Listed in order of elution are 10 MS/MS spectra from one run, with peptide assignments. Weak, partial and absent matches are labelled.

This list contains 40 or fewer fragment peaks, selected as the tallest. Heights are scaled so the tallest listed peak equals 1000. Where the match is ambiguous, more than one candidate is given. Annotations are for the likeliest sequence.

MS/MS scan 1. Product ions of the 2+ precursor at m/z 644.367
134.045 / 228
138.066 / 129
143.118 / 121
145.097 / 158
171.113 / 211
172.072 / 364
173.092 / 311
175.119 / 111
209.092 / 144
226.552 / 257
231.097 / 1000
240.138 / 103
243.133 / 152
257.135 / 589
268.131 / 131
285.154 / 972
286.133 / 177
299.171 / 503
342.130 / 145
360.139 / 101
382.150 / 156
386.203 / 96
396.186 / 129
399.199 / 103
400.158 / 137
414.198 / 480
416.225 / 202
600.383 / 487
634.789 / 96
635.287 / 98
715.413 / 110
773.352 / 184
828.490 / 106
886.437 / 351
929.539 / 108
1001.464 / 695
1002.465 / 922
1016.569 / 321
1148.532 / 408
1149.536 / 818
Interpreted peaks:
ion	m/z
y5	600.383
b9	886.437
y9	1016.569
b2	173.092
a2	145.097
y6	715.413
y8	929.539
y7	828.490
Hits:
1. TAVSTLDPTVRK | 99%
PTMs: none
From protein: ABC-type dipeptide transport system, periplasmic component (Ferpe_0409, H9UAK6)

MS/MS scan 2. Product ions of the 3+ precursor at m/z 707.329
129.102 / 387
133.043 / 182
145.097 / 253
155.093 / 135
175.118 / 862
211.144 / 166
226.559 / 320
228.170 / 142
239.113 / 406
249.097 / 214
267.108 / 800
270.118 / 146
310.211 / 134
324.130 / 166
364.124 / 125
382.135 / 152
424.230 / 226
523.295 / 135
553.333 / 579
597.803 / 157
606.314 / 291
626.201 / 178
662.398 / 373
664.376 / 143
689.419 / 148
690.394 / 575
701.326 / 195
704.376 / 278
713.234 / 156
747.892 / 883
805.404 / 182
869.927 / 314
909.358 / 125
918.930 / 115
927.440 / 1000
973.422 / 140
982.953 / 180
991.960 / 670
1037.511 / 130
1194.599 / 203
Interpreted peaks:
ion	m/z
y16²⁺	927.440
y13²⁺	747.892
y1	175.118
b2	267.108
y17²⁺	991.960
a2	239.113
y15²⁺	869.927
y10²⁺	606.314
y12²⁺	704.376
b2-H2O	249.097
y10-NH3	1194.599
prec-H2O³⁺	701.326
y14²⁺	805.404
y17-H2O²⁺	982.953
b5	626.201
y10-NH3²⁺	597.803
b6	713.234
b3	382.135
b3-H2O	364.124
b8	909.358
y16-NH3²⁺	918.930
Hits:
1. HEDEDSPVPGLTHRYPDR | 90%
PTMs: none
From protein: L-lysine 2,3-aminomutase (Ferpe_0541, H9UAY6)

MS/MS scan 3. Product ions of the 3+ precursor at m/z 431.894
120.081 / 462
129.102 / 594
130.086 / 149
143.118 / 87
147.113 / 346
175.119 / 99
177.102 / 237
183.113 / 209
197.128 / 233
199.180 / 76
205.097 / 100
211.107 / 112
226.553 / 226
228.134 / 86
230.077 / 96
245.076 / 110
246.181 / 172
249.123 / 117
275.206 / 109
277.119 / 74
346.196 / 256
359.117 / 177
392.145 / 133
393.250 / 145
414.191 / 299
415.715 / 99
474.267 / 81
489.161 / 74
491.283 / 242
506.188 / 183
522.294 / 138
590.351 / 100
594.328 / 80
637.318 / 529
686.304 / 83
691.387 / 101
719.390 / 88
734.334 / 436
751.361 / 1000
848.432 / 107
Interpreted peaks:
ion	m/z
y1-H2O	129.102
immonium F	120.081
y1	147.113
y4	491.283
y1-NH3	130.086
y2	275.206
y7	848.432
y5	590.351
y7-H2O²⁺	415.715
y6	719.390
b6-H2O	686.304
Hits:
1. QLGFEEVSEKK | 99%
PTMs: none
From protein: Large ribosomal subunit protein uL3 (rplC, H9UD97)

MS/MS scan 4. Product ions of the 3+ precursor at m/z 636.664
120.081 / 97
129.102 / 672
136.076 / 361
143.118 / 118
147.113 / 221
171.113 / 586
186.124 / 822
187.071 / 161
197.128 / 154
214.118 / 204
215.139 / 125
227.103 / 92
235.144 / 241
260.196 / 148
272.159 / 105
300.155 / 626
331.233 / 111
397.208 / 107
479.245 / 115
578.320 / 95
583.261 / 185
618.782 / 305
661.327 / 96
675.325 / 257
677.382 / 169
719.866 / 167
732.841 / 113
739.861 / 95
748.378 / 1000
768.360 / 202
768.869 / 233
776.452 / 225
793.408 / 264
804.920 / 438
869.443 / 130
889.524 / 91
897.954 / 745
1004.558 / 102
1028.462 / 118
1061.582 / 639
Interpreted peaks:
ion	m/z
y14²⁺	748.378
y17²⁺	897.954
y1-H2O	129.102
b3	300.155
b2	171.113
y15²⁺	804.920
y1	147.113
y13²⁺	719.866
internal GE	187.071
y2	260.196
y16²⁺	869.443
a2	143.118
y3	331.233
a3	272.159
y14-NH3²⁺	739.861
Hits:
1. IGEIGGEDEVRGVEHAIK | 75%
2. IGEIGGEDEVRGVEHALK | 15%
Leucine and isoleucine cannot be told apart here.

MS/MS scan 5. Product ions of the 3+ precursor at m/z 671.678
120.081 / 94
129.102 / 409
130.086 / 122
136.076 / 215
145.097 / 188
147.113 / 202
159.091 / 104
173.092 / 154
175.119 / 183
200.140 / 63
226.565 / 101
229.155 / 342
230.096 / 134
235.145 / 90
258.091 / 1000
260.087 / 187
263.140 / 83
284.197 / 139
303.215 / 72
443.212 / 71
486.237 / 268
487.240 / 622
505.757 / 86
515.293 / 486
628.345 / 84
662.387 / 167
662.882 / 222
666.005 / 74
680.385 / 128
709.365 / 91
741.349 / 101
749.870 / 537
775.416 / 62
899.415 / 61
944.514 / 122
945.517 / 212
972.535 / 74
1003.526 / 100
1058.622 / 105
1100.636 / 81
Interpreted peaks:
ion	m/z
b11²⁺	749.870
y5	515.293
immonium Y	136.076
y1	175.119
y9	1003.526
b7²⁺	505.757
y11-NH3²⁺	628.345
prec-NH3³⁺	666.005
Hits:
1. REYEYIRPYIDPSGVR | 60%

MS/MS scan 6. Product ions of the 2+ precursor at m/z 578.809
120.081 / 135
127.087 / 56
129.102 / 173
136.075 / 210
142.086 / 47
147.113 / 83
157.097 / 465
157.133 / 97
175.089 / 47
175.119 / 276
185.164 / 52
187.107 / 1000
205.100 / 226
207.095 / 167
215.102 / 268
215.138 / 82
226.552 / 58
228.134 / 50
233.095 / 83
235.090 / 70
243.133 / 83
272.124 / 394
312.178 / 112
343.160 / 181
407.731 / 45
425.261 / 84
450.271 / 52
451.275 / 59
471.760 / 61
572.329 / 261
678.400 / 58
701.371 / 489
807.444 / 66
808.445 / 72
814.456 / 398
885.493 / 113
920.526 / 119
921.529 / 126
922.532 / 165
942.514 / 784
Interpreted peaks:
ion	m/z
a2	187.107
y8	942.514
y5	701.371
internal VG	157.097
y6	814.456
b3	272.124
y1	175.119
b2	215.102
y4	572.329
b4	343.160
internal VG-CO	129.102
immonium F	120.081
y7	885.493
y2	312.178
y3	425.261
internal IE	243.133
internal IE-CO	215.138
y8²⁺	471.760
internal VGA	228.134
y6²⁺	407.731
Hits:
1. DVGAIEFIHR | 99%
PTMs: none
From protein: ATPase component of uncharacterized ABC-type transporter (Ferpe_0005, H9U9H5)

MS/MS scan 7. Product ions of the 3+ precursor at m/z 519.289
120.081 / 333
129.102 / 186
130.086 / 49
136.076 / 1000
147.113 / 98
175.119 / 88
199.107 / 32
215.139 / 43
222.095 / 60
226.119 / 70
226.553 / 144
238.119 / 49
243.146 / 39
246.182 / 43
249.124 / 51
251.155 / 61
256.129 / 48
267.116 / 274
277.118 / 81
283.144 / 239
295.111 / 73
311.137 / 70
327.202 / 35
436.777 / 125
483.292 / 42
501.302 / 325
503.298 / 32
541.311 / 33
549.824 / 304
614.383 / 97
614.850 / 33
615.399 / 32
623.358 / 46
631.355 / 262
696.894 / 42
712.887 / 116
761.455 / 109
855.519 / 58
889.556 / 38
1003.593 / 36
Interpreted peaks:
ion	m/z
immonium Y	136.076
immonium F	120.081
y5	501.302
a2	283.144
y1-H2O	129.102
y7	761.455
y1	147.113
y6	614.383
internal FE	277.118
b2	311.137
y5²⁺	251.155
internal FE-CO	249.124
internal PGT-H2O	238.119
y1-NH3	130.086
internal PGT	256.129
y11²⁺	623.358
y2	246.182
y12²⁺	696.894
y5-H2O	483.292
internal NK	243.146
y8	889.556
y9	1003.593
y11-NH3²⁺	614.850
internal LNKF	503.298
Hits:
1. YFELNKFLPGTVK | 99%
PTMs: none
From protein: Carbohydrate ABC transporter substrate-binding protein, CUT1 family (Ferpe_0504, H9UAU9)

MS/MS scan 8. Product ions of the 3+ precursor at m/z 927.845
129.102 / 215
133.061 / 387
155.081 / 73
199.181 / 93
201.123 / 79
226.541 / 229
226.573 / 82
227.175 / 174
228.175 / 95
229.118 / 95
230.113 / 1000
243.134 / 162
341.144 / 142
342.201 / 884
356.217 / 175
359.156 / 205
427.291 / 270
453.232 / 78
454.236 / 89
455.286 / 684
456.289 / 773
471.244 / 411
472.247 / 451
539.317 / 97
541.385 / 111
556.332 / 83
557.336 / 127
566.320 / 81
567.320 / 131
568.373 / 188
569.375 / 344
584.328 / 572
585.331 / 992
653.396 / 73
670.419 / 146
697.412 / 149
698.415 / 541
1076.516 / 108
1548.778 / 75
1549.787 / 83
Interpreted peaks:
ion	m/z
y8-H2O²⁺	456.289
b5	569.375
y1-H2O	129.102
b2	228.175
y13 isotope	1549.787
y13	1548.778
Hits:
1. VKIVELADHILPYEDDDVVVEIKK via the M+2 peak | 45%

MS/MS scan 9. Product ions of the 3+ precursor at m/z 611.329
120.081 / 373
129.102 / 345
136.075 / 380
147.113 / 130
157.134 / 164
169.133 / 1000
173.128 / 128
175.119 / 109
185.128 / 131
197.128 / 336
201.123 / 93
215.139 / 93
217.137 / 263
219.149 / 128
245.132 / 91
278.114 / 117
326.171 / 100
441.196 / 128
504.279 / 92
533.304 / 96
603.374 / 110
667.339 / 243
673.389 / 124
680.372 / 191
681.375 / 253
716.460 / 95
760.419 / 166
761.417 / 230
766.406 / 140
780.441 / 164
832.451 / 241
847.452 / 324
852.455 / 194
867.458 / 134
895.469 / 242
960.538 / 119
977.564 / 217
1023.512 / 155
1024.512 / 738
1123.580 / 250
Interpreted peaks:
ion	m/z
immonium Y	136.075
y5	667.339
b8	852.455
y6	766.406
y7	867.458
y1	175.119
y4	504.279
Hits:
1. PGDRVVVELTVYDLTR | 85%
PTMs: none
From protein: Translation initiation factor IF-1 (infA, H9UD74)

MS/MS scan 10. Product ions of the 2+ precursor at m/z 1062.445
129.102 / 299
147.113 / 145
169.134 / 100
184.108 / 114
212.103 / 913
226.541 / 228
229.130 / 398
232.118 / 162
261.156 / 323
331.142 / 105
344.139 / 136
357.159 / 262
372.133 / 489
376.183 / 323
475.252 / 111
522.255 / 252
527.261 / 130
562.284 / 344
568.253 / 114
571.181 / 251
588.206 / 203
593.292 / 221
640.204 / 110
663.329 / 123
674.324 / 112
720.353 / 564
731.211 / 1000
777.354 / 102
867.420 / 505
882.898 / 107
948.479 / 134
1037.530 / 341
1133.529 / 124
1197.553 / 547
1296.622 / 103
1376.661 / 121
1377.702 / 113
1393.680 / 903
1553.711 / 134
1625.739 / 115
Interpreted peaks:
ion	m/z
b6	731.211
internal PN	212.103
y13	1393.680
y7	720.353
y11	1197.553
y8	867.420
internal PNC[+57.0215]	372.133
y5	562.284
y10	1037.530
y3	376.183
y2	261.156
y1-H2O	129.102
internal C[+57.0215]PV	357.159
b5	571.181
y1	147.113
y14	1553.711
internal PVC[+57.0215]GL	527.261
y6	663.329
y13-NH3	1376.661
internal PNC[+57.0215]PV	568.253
internal PN-CO	184.108
y4	475.252
y16²⁺	882.898
internal C[+57.0215]GL	331.142
y12	1296.622
y14²⁺	777.354
Hits:
1. C[+39.9949]TDPNC[+57.0215]PVC[+57.0215]GLFGTSVDNK | 70%

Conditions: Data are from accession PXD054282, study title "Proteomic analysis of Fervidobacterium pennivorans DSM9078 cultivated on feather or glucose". Source organism: Fervidobacterium pennivorans DSM 9078. The study asks which enzymes the thermophilic anaerobe Fervidobacterium pennivorans DSM 9078 uses to degrade chicken feather keratin. Cells were grown with feather or glucose as the sole carbon source, and both the cellular proteome and the exoproteome were analysed by label-free shotgun proteomics. The sample: strain: DSM 9078; genome: CP003260. enzyme=trypsin. The spectra were recorded on Orbitrap Exploris 480.